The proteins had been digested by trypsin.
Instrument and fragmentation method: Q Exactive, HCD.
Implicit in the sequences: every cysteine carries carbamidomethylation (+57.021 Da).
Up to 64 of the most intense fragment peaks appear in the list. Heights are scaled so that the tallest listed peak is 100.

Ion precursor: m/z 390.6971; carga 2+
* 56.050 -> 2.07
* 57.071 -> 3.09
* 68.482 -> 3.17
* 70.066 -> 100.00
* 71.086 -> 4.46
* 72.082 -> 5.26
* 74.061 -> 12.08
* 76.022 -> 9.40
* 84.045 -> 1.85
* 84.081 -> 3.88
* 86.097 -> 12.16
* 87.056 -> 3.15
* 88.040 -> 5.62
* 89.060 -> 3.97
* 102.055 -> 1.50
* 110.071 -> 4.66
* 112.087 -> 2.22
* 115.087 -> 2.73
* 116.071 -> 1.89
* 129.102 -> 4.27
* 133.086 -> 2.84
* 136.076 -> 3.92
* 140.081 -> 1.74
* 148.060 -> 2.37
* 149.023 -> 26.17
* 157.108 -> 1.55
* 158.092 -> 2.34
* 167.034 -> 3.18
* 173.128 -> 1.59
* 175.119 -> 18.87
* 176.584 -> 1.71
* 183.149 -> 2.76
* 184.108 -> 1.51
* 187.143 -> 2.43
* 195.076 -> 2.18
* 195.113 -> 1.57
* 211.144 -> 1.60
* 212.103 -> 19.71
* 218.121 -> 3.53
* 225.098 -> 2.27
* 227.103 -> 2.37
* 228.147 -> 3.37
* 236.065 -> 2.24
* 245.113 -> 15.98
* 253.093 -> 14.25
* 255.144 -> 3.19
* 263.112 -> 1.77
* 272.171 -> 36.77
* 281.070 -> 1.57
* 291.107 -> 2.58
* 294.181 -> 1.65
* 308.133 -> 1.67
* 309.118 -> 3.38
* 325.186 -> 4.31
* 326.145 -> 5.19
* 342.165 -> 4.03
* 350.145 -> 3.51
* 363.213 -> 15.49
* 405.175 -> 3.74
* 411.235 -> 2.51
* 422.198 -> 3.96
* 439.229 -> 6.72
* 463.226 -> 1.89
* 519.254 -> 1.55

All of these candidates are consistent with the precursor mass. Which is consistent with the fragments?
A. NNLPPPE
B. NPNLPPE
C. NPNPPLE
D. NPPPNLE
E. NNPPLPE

The answer is B, NPNLPPE. Ion matches (b and y): 4 for A, 6 for B, 3 for C, 2 for D and 3 for E.

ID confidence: 0.95
Assigned peaks: 70.07 -> P immonium, 84.05 -> E-18 immonium, 86.10 -> L/I immonium, 87.06 -> a1, 102.06 -> E immonium, 148.06 -> y1, 183.15 -> int(LP-28), 184.11 -> a2, 195.08 -> b2-17, 195.11 -> int(PP), 211.14 -> int(LP), 212.10 -> b2, 227.10 -> y2-18, 245.11 -> y2, 308.13 -> b3-18, 309.12 -> b3-17, 325.19 -> int(PNL), 326.15 -> b3, 342.17 -> y3, 411.24 -> a4, 422.20 -> b4-17, 439.23 -> b4, 519.25 -> b5-17